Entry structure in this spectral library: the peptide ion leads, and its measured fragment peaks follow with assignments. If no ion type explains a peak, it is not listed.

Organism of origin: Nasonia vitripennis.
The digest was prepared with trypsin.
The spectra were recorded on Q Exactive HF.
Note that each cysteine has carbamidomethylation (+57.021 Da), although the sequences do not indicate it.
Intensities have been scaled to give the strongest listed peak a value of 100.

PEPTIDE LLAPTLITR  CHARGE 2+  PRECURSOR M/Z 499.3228
<pre>
(70.066 17) imm. P
(74.061 2) imm. T
(86.097 100) imm. L/I
(141.102 5) int. AP-CO
(157.133 35) int. LA-CO
(169.097 5) int. AP
(171.112 4) int. PT-CO
(175.118 10) y1
(185.128 11) int. LA
(187.143 2) int. TL-CO
(197.127 2) int. TL-H2O
(199.108 4) int. PT
(199.180 56) a2
(215.136 2) int. TL
(227.175 48) b2
(276.165 3) y2
(293.190 2) y5-H2O(2+)
(298.212 6) b3
(350.720 29) y6(2+)
(386.240 4) y7(2+)
(389.250 7) y3
(502.333 8) y4
(603.381 11) y5
(700.433 41) y6
(771.470 32) y7
(884.558 3) y8
</pre>
ID confidence: 0.99

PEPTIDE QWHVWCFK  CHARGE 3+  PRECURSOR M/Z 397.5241
<pre>
(84.045 21) imm. Q-NH3
(84.081 37) imm. K-NH3
(101.071 6) a1
(110.071 58) imm. H
(120.081 100) imm. F
(129.102 50) y1-H2O
(130.086 22) y1-NH3
(133.043 9) imm. C(cam)
(147.113 35) y1
(159.091 32) imm. W
(209.139 6) int. HV-CO
(217.601 6) b3-H2O(2+)
(237.134 17) int. HV
(294.182 25) y2
(297.133 6) b2-H2O
(391.519 10) precursor-H2O(3+)
(434.187 14) b3-H2O
(435.177 39) b3-NH3
(437.182 7) y3-NH3
(438.711 13) y6(2+)
(454.212 39) y3
(523.238 7) y7-NH3(2+)
(534.249 17) b4-NH3
(640.290 28) y4
(739.352 12) y5
</pre>
ID confidence: 0.99

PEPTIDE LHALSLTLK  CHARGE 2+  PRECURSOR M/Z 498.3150
<pre>
(74.061 9) imm. T
(84.081 24) imm. K-NH3
(86.097 100) imm. L/I
(110.071 28) imm. H
(129.102 45) y1-H2O
(130.086 15) y1-NH3
(147.112 32) y1
(223.155 12) a2
(251.149 40) b2
(260.197 7) y2
(322.187 7) b3
(361.244 5) y3
(441.775 21) y8(2+)
(674.446 5) y6
(745.480 20) y7
</pre>
ID confidence: 0.99

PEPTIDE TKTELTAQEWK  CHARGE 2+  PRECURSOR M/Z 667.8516
<pre>
(129.102 100) y1-H2O
(130.086 8) y1-NH3
(147.113 17) y1
(159.091 8) imm. W
(212.140 10) b2-H2O
(230.150 40) b2
(331.198 8) b3
(333.192 14) y2
(444.221 4) y3-H2O
(462.238 5) y3
(590.290 4) y4
(617.331 5) y10(2+)
(658.846 10) precursor-H2O(2+)
(661.330 9) y5
(762.375 18) y6
(875.461 13) y7
(876.460 15) y7 isotope
(1002.503 6) b9
(1004.498 15) y8
(1087.538 9) y9-H2O
(1105.552 54) y9
</pre>
ID confidence: 0.99

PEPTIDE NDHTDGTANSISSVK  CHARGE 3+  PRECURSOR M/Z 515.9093
<pre>
(110.071 28) imm. H
(129.102 100) y1-H2O
(130.086 29) y1-NH3
(147.113 66) y1
(173.128 7) int. SI-CO
(186.087 10) int. AN
(201.122 9) int. SI
(246.180 13) y2
(333.212 10) y3
(367.135 8) b3
(420.246 75) y4
(533.326 25) y5
(620.357 54) y6
(716.391 7) y7-H2O
(717.377 25) y7-NH3
(723.269 49) b7-H2O
(734.403 48) y7
(741.272 28) b7
(794.306 14) b8-H2O
(805.445 10) y8
(812.313 11) b8
</pre>
ID confidence: 0.99

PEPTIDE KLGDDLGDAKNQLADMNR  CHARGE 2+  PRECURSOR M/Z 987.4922
<pre>
(175.118 21) y1
(242.148 4) int. QL
(289.161 11) y2
(401.167 7) int. LGDD
(414.234 28) b4
(420.201 51) y3
(529.261 35) b5
(535.230 15) y4
(606.263 16) y5
(642.346 14) b6
(719.346 12) y6
(723.355 9) y13(2+)
(780.880 14) y14(2+)
(796.375 4) b8-H2O
(814.392 53) b8
(838.400 4) y15(2+)
(847.404 10) y7
(858.378 13) y16-NH3(2+)
(866.899 37) y16(2+)
(885.423 9) b9
(914.926 4) y17-NH3(2+)
(923.440 29) y17(2+)
(961.448 34) y8
(978.484 61) precursor-H2O(2+)
(978.978 100) precursor-NH3(2+)
(1013.520 17) b10
(1089.553 20) y9
(1160.585 63) y10
(1255.623 8) b12
(1275.620 11) y11
(1332.628 36) y12
(1368.719 4) b13
(1439.733 4) b14
(1445.708 32) y13
(1554.783 25) b15
(1560.747 26) y14
(1732.794 9) y16
</pre>
ID confidence: 0.99